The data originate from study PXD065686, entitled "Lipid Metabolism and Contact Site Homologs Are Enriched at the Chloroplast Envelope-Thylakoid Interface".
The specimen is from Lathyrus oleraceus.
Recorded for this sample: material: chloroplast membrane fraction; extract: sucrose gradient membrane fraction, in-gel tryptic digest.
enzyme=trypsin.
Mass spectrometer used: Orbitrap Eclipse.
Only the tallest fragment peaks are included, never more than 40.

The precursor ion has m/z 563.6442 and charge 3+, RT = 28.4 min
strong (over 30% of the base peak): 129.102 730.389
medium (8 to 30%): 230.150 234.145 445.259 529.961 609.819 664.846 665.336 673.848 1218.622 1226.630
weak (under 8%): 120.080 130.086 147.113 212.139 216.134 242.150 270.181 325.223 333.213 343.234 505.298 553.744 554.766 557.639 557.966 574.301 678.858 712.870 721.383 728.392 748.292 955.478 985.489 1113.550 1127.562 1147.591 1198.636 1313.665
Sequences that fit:
* TKLQAEELRDTAVSK (prob. 0.99)
Calculated mass: 1687.9105 Da
Error: +0.2 ppm
Matched intensity: 87%
Species: Pisum sativum
Precursor neutral mass: 1687.911 Da
Residues whose order the peaks leave open: L8-D10, T11-A12
Fragment matches:
y1 147.113
y2 234.145
y3 333.213
y5 505.298
y8²⁺ 445.259
y10 1147.591
y10²⁺ 574.301
y11 1218.622
y11²⁺ 609.819
y12²⁺ 673.848
y13²⁺ 730.389
y14³⁺ 529.961
b2 230.150
b3 343.234
b12²⁺ 678.858
b13²⁺ 728.392
y1-H2O 129.102
y1-NH3 130.086
y2-H2O 216.134
y12-H2O²⁺ 664.846
y12-NH3²⁺ 665.336
y13-H2O²⁺ 721.383
b2-H2O 212.139
b3-H2O 325.223
precursor-H2O³⁺ 557.639
precursor-NH3³⁺ 557.966
int. LQ 242.150